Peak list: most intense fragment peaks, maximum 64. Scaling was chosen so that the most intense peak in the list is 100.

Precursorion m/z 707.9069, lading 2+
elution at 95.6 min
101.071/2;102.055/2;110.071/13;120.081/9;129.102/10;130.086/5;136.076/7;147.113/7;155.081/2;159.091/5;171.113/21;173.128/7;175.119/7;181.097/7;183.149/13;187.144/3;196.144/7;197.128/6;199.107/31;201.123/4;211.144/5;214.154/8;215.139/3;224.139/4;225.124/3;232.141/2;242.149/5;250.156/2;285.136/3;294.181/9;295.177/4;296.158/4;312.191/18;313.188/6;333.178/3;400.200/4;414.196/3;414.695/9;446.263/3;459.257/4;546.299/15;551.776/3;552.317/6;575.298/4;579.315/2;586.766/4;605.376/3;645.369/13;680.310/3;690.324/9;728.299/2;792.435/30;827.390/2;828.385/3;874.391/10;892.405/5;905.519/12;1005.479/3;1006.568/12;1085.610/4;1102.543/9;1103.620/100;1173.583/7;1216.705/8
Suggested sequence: TPIPTIFVGSVQR (0.99)
PTMs: none
Monoisotopic mass: 1413.7980 Da
Precursor error: +0.9 ppm
Matched intensity: 62%
Bond coverage: 8 of 12
From protein: Methenyltetrahydrofolate synthase domain-containing protein (MEDL_30568, A0A8S3SCC6)
Location: 440-452
Residues the ladder does not order: T1-P2, G9-Q12
Annotated peaks:
101.071/2 = immonium Q;102.055/2 = ?;110.071/13 = ?;120.081/9 = immonium F;129.102/10 = ?;130.086/5 = ?;136.076/7 = ?;147.113/7 = ?;155.081/2 = ?;159.091/5 = ?;171.113/21 = a2;173.128/7 = ?;175.119/7 = y1;181.097/7 = b2-H2O;183.149/13 = int. PI-CO;187.144/3 = int. TI-CO;196.144/7 = ?;197.128/6 = int. TI-H2O;199.107/31 = b2;201.123/4 = ?;211.144/5 = int. PI;214.154/8 = ?;215.139/3 = int. TI;224.139/4 = ?;225.124/3 = ?;232.141/2 = ?;242.149/5 = ?;250.156/2 = ?;285.136/3 = ?;294.181/9 = b3-H2O;295.177/4 = ?;296.158/4 = ?;312.191/18 = b3;313.188/6 = ?;333.178/3 = ?;400.200/4 = ?;414.196/3 = ?;414.695/9 = ?;446.263/3 = ?;459.257/4 = int. PTIF;546.299/15 = y5;551.776/3 = ?;552.317/6 = y10^2;575.298/4 = ?;579.315/2 = ?;586.766/4 = ?;605.376/3 = ?;645.369/13 = y6;680.310/3 = ?;690.324/9 = ?;728.299/2 = ?;792.435/30 = y7;827.390/2 = ?;828.385/3 = ?;874.391/10 = ?;892.405/5 = ?;905.519/12 = y8;1005.479/3 = ?;1006.568/12 = y9;1085.610/4 = y10-H2O;1102.543/9 = ?;1103.620/100 = y10;1173.583/7 = ?;1216.705/8 = y11

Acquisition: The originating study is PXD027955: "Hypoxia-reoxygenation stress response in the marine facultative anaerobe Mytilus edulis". Source species: Mytilus edulis. Experimental condition: material: digestive gland mitochondria; extract: phosphoprotein enrichment; treatment: normoxic control. The digesting enzyme was trypsin. Instrument used: Q Exactive.